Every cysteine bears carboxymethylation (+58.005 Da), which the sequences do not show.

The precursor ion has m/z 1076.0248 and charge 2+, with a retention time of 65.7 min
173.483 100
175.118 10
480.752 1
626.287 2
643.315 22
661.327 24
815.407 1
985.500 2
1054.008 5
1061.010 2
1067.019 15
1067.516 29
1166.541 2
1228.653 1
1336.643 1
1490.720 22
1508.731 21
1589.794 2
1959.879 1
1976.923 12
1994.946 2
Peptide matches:
1) RGTGGVDTAAVGSVFDVSNADR	0.90
PTMs: none
Molecular formula: C88H143N29O34
Calculated monoisotopic mass: 2150.0352 Da
Intensity explained: 61%
Bond coverage: 7 of 21
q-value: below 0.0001
Measured neutral mass: 2150.035 Da
Residues whose order the peaks leave open: G2-D7, T8-A9, A10-V11, G12-D16, S18-D21
Peak identities: 175.118 y1, 626.287 b7-NH3, 643.315 b7, 661.327 y6, 815.407 b9, 985.500 b11, 1067.019 prec-H2O^2, 1067.516 prec-NH3^2, 1166.541 y11, 1336.643 y13, 1490.720 b16, 1508.731 y15, 1589.794 b17, 1959.879 b21-NH3, 1976.923 b21, 1994.946 y21

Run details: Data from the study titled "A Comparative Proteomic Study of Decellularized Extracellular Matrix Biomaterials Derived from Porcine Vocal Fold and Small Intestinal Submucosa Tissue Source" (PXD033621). organism=Sus scrofa. Recorded for this sample: material: vocal fold; treatment: native (not decellularized). For digestion, trypsin was used. Instrument: Orbitrap Fusion.